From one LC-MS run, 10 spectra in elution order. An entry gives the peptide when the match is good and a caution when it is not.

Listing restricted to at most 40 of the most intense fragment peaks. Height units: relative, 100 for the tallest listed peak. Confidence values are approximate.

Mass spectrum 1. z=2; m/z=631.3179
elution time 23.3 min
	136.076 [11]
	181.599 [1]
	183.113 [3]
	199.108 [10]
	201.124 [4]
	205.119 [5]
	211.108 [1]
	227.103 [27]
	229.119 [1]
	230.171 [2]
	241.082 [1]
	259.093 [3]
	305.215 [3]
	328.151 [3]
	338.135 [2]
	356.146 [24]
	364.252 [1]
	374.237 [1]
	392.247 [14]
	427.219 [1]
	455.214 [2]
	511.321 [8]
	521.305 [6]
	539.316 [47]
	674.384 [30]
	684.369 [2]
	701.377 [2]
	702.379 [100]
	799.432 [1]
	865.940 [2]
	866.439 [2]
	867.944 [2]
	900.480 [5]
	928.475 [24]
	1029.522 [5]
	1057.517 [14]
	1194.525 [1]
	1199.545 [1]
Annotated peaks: 136.076 (imm Y), 199.108 (internal PE-CO), 201.124 (internal EV-CO), 205.119 (y2), 211.108 (internal EV-H2O), 227.103 (internal PE), 229.119 (internal EV), 241.082 (internal EE-H2O), 259.093 (internal EE), 305.215 (tag ion), 338.135 (internal PEE-H2O), 356.146 (internal PEE), 364.252 (a1), 392.247 (b1), 455.214 (internal PEEV), 511.321 (a2), 521.305 (b2-H2O), 539.316 (b2), 674.384 (a3), 684.369 (b3-H2O), 702.379 (b3), 799.432 (b4), 900.480 (a5), 928.475 (b5), 1029.522 (a6), 1057.517 (b6)
ID: (tmtpro)-SFYPEEVS - 99%
Bonds covered: 6 of 7
Taxon: Mus musculus

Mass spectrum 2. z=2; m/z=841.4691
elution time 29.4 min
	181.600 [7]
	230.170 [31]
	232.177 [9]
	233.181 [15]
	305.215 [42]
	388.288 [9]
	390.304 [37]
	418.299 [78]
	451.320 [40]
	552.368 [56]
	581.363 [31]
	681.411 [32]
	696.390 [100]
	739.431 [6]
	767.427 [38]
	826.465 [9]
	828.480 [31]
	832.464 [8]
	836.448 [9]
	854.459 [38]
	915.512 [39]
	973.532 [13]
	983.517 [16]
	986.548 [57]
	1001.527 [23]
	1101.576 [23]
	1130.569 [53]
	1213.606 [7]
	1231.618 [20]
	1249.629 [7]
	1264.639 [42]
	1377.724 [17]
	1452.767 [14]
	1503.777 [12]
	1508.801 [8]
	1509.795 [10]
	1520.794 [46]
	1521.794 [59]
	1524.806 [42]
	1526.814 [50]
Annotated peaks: 305.215 (tag ion), 390.304 (a1), 418.299 (b1), 451.320 (y1), 552.368 (y2), 581.363 (b2), 681.411 (y3), 696.390 (b3), 739.431 (a4), 767.427 (b4), 826.465 (a5), 828.480 (y4), 832.464 (precursor-H2O++), 836.448 (b5-H2O), 854.459 (b5), 915.512 (y5), 973.532 (a6), 983.517 (b6-H2O), 986.548 (y6), 1001.527 (b6), 1101.576 (y7), 1130.569 (b7), 1213.606 (b8-H2O), 1231.618 (b8), 1264.639 (y8)
ID: (tmtpro)-LYDASFETK(tmtpro) - 99%
Bonds covered: 8 of 8
Taxon: Mus musculus

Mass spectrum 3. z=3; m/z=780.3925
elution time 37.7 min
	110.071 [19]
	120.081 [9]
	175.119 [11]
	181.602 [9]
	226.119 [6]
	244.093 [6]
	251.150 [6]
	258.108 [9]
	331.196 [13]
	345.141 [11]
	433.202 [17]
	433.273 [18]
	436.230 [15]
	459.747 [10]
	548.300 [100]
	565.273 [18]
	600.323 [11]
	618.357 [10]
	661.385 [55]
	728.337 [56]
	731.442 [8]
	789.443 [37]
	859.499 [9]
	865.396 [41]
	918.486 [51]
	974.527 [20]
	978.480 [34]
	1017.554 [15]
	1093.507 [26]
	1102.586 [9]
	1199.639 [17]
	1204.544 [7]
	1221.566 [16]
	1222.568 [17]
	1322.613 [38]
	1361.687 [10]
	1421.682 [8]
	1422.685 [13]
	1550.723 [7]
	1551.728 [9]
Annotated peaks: 110.071 (imm H), 120.081 (imm F), 175.119 (y1), 244.093 (internal QD), 251.150 (internal LH), 258.108 (internal QE), 345.141 (internal TQD), 433.202 (y6++), 433.273 (b1), 436.230 (y3), 548.300 (b2), 565.273 (y4), 661.385 (b3), 728.337 (y5), 789.443 (b4), 865.396 (y6), 918.486 (b5), 978.480 (y7), 1017.554 (b6), 1093.507 (y8), 1204.544 (y9-NH3), 1221.566 (y9), 1222.568 (y9 13C), 1322.613 (y10), 1361.687 (b9), 1421.682 (y11), 1422.685 (y11 13C), 1550.723 (y12), 1551.728 (y12 13C)
ID: (tmtpro)-QDLQEVTQDLHYENFR - 99%
Bonds covered: 14 of 15
Taxon: Mus musculus

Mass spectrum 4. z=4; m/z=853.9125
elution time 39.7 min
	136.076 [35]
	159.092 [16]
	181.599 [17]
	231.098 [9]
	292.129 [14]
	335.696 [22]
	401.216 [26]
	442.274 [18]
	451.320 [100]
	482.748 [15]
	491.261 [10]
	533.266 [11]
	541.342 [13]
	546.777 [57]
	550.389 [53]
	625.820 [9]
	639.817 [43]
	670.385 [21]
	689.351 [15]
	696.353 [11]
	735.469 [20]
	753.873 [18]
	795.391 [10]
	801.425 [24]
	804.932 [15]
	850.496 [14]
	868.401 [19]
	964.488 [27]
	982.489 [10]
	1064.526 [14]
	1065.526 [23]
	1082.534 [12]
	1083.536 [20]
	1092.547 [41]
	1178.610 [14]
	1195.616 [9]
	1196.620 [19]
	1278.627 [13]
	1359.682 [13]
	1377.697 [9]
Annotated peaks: 136.076 (imm Y), 159.092 (imm W), 231.098 (internal ET), 292.129 (internal YQ), 335.696 (b3++), 401.216 (b4++), 442.274 (b1), 451.320 (y1), 482.748 (b5++), 541.342 (b2), 546.777 (b6++), 550.389 (y2), 639.817 (b7++), 670.385 (b3), 689.351 (b8++), 735.469 (y4), 753.873 (b9++), 795.391 (b10-H2O++), 801.425 (b4), 850.496 (y5), 964.488 (b5), 1092.547 (b6), 1278.627 (b7), 1359.682 (b8-H2O), 1377.697 (b8)
ID: (tmtpro)-HVEMYQWVETEESSEYTEDGQVK(tmtpro) as its M+1 isotope - 99%
Bonds covered: 13 of 22
Taxon: Mus musculus

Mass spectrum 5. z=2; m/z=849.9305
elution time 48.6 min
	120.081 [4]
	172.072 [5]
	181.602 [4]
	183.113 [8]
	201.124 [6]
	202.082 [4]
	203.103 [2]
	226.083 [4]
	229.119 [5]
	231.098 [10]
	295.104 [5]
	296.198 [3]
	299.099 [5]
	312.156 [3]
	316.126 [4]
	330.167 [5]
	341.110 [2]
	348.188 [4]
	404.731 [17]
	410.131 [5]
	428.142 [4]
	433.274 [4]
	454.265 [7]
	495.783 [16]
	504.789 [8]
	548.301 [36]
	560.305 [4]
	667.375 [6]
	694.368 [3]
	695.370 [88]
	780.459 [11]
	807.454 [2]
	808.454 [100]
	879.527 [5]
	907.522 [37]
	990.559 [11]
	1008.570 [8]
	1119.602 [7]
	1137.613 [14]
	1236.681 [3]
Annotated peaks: 120.081 (imm F), 172.072 (internal NG), 183.113 (internal VT-H2O), 201.124 (internal VT), 202.082 (y3-H2O), 203.103 (internal TE-CO), 229.119 (internal EV), 231.098 (internal TE), 312.156 (internal VTE-H2O), 316.126 (y4-H2O), 330.167 (internal VTE), 433.274 (b2), 548.301 (b3), 667.375 (a4), 695.370 (b4), 780.459 (a5), 808.454 (b5), 879.527 (a6), 907.522 (b6), 990.559 (b7-H2O), 1008.570 (b7), 1119.602 (b8-H2O), 1137.613 (b8), 1236.681 (b9)
ID: (tmtpro)-GADFLVTEVENGGS - 99%
Bonds covered: 8 of 13
Taxon: Mus musculus

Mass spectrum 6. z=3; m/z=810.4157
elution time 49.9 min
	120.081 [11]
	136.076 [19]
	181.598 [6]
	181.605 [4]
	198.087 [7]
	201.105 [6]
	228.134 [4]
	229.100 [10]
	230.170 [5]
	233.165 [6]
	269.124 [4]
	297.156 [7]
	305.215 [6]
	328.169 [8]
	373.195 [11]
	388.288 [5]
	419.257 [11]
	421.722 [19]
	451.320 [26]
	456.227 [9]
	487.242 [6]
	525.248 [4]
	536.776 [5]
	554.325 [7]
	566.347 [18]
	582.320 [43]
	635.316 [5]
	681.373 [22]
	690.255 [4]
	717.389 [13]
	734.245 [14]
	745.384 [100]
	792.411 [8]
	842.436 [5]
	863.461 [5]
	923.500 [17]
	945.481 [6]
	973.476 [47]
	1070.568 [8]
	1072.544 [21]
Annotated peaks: 120.081 (imm F), 136.076 (imm Y), 201.105 (internal PM-CO), 228.134 (internal VQ), 229.100 (internal PM), 305.215 (tag ion), 328.169 (internal PMV), 419.257 (b1), 451.320 (y1), 456.227 (internal PMVQ), 554.325 (a2), 566.347 (y2), 582.320 (b2), 681.373 (y3), 717.389 (a3), 745.384 (b3), 792.411 (y4-H2O), 842.436 (b4), 923.500 (y5), 945.481 (a5), 973.476 (b5), 1070.568 (y6), 1072.544 (b6)
ID: (tmtpro)-NYYPMVQSAFIEDDK(tmtpro) as its M+1 isotope - 90%; or (tmtpro)-NYYPMVQ(deam)SAFIEDDK(tmtpro) - 10%
Bonds covered: 11 of 14
Taxon: Mus musculus

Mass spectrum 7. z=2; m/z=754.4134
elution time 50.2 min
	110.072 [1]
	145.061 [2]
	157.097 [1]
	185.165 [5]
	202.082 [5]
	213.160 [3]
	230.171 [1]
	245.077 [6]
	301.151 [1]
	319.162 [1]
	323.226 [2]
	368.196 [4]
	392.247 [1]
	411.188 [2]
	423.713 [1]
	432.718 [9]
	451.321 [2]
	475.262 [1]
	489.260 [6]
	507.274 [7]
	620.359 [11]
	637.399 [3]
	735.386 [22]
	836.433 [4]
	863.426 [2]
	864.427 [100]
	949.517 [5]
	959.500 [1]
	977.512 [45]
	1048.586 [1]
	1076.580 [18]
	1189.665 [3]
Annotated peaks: 145.061 (y2-H2O), 157.097 (internal VG), 185.165 (internal IV-CO), 202.082 (y3-H2O), 213.160 (internal IV), 245.077 (internal DE), 301.151 (y4-H2O), 319.162 (y4), 392.247 (b1), 489.260 (b2-H2O), 507.274 (b2), 620.359 (b3), 735.386 (b4), 836.433 (a5), 864.427 (b5), 949.517 (a6), 959.500 (b6-H2O), 977.512 (b6), 1048.586 (a7), 1076.580 (b7), 1189.665 (b8)
ID: (tmtpro)-SDIDEIVLVGGS - 99%
Bonds covered: 8 of 11
Taxon: Mus musculus

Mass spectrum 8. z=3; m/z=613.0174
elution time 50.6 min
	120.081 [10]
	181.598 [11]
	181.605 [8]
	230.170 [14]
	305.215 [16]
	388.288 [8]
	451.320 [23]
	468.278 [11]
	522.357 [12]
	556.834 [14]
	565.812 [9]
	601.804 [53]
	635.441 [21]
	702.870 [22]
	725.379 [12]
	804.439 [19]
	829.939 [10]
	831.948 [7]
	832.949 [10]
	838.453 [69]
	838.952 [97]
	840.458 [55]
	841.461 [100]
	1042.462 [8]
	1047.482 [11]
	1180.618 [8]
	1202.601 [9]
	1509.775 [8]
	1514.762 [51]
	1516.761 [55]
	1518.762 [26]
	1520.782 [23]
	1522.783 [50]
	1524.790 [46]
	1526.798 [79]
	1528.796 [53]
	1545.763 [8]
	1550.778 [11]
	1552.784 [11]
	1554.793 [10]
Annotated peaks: 305.215 (tag ion), 451.320 (y1), 468.278 (b1), 522.357 (y2), 556.834 (y7++), 635.441 (y3), 725.379 (b3), 1202.601 (b7)
ID: (tmtpro)-YQELINDIAK(tmtpro) and a sodium ion in place of a proton (+21.982 Da), position not fixed by the fragments - 75%

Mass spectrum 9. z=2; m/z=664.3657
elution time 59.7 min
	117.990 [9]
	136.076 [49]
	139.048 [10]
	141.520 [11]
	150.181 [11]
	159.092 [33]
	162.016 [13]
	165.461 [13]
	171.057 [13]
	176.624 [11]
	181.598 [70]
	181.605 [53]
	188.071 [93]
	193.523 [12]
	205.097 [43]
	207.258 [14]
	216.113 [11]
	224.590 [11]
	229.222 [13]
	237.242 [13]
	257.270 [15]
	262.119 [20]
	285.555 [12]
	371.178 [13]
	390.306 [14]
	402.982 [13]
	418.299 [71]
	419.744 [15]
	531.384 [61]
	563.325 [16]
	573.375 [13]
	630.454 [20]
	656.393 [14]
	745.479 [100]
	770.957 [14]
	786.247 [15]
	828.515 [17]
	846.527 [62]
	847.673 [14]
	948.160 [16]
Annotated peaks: 136.076 (imm Y), 159.092 (imm W), 205.097 (y1), 262.119 (y2), 390.306 (a1), 418.299 (b1), 531.384 (b2), 630.454 (b3), 745.479 (b4), 828.515 (b5-H2O), 846.527 (b5)
ID: (tmtpro)-IIVDTYGGW - 99%
Bonds covered: 7 of 8

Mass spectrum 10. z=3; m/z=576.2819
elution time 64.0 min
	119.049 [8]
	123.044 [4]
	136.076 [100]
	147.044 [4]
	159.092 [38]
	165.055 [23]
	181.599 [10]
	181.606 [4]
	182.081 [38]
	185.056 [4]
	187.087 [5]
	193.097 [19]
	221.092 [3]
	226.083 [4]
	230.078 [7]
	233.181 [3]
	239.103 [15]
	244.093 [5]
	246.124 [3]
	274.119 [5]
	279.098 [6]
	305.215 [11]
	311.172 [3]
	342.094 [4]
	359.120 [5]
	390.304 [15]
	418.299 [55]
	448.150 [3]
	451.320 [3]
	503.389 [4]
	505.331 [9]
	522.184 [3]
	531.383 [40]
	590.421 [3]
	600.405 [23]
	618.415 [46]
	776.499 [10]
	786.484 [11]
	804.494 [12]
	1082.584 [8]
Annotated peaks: 136.076 (imm Y), 159.092 (imm W), 182.081 (y1), 221.092 (y2-H2O), 226.083 (internal NE-H2O), 230.078 (internal DN), 239.103 (y2), 244.093 (internal NE), 246.124 (internal SW-CO), 274.119 (internal SW), 279.098 (internal YD), 305.215 (tag ion), 359.120 (internal DNE), 390.304 (a1), 418.299 (b1), 503.389 (a2), 522.184 (internal YDNE), 531.383 (b2), 590.421 (a3), 600.405 (b3-H2O), 618.415 (b3), 776.499 (a4), 786.484 (b4-H2O), 804.494 (b4), 1082.584 (b6)
ID: (tmtpro)-LISWYDNEYGY - 99%
Bonds covered: 7 of 10

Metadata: Sampled organism(s): Mus musculus. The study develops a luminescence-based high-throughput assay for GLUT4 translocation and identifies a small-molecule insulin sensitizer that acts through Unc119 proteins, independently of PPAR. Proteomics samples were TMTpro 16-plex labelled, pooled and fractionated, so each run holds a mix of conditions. Protease: trypsin. MS instrument: Orbitrap Eclipse | fragmentation: HCD.